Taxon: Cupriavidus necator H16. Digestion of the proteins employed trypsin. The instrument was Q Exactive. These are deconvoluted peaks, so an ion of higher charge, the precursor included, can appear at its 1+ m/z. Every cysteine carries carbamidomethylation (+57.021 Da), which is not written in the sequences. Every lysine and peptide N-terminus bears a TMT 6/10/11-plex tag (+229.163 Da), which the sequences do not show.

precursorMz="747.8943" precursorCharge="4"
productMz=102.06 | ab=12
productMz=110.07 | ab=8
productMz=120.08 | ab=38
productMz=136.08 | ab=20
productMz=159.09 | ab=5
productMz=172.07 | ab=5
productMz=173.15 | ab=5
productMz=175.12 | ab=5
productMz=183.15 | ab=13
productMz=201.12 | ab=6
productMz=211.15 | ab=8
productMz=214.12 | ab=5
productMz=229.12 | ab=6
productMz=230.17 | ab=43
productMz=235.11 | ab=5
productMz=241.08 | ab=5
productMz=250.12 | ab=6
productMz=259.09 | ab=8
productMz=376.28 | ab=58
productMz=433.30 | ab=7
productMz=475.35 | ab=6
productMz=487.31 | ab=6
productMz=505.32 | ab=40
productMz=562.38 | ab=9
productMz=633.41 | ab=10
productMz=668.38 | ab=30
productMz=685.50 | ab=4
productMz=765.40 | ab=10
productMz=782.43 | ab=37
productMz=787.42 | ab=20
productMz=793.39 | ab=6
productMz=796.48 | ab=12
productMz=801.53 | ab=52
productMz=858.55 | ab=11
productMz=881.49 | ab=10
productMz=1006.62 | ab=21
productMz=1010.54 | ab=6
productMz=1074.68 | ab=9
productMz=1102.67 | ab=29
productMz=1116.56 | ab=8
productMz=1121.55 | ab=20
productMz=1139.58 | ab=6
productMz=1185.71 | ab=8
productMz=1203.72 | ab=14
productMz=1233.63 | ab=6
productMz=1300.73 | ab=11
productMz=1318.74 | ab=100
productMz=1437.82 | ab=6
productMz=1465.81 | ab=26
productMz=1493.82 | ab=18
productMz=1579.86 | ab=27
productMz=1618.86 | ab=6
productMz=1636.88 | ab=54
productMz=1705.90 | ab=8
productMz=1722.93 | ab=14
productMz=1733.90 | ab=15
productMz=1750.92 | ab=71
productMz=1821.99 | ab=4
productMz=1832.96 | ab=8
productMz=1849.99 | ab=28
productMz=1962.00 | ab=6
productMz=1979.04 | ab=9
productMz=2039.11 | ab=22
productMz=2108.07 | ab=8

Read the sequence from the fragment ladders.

The precursor's neutral mass is 2987.548 Da, given m/z 747.8943 and charge 4+.

From a start of water plus a proton (19.018), the y ions read from the C-terminal end:
y1 376.28: +357.26 = K(+229.16)
y2 505.32: +129.04 = E
y3 668.38: +163.06 = Y
y4 782.43: +114.05 = N
y5 881.49: +99.06 = V
y6 1010.54: +129.05 = E
y7 1139.58: +129.04 = E
Last y ion to MH+: 1848.98 = a gap (residues unknown)

b ions in order from the N-terminus, measured from a proton (1.007):
b ion 801.53: +800.52 = a gap (residues unknown)
b ion 858.55: +57.02 = G
b ion 1102.67: +244.12 = a mass that would fit F + P, or L/I + M
b ion 1203.72: +101.05 = T
b ion 1318.74: +115.02 = D
b ion 1465.81: +147.07 = F
b ion 1579.86: +114.05 = N
b ion 1636.88: +57.02 = G
b ion 1750.92: +114.04 = N
b ion 1849.99: +99.07 = V
b ion 1979.04: +129.05 = E
b ion 2108.07: +129.03 = E

These steps get as far as (800.52 Da)G(244.12 Da)TDFNGNVEEVNYEK, leaving the gaps open.

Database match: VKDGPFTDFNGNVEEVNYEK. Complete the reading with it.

800.52 = [+229.1629]-VK[+229.1629]D (calculated 800.516)
244.12 = PF (calculated 244.121)
The peptide's calculated mass is 2987.549 Da.

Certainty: 99%
Ion assignments:
102.06	immonium E
120.08	immonium F
136.08	immonium Y
172.07	int NG
201.12	int VE-CO
214.12	int NV
229.12	int VE
230.17	cleaved tag
241.08	int EE-H2O
259.09	int EE
376.28	y1
487.31	y2-H2O
505.32	y2
668.38	y3
765.40	y4-NH3
782.43	y4
801.53	b3
858.55	b4
881.49	y5
1010.54	y6
1074.68	a6
1102.67	b6
1139.58	y7
1185.71	b7-H2O
1203.72	b7
1233.63	b18-H2O(2+)
1300.73	b8-H2O
1318.74	b8
1437.82	a9
1465.81	b9
1579.86	b10
1618.86	b11-H2O
1636.88	b11
1722.93	a12
1733.90	b12-NH3
1750.92	b12
1821.99	a13
1832.96	b13-NH3
1849.99	b13
1962.00	b14-NH3
1979.04	b14
2108.07	b15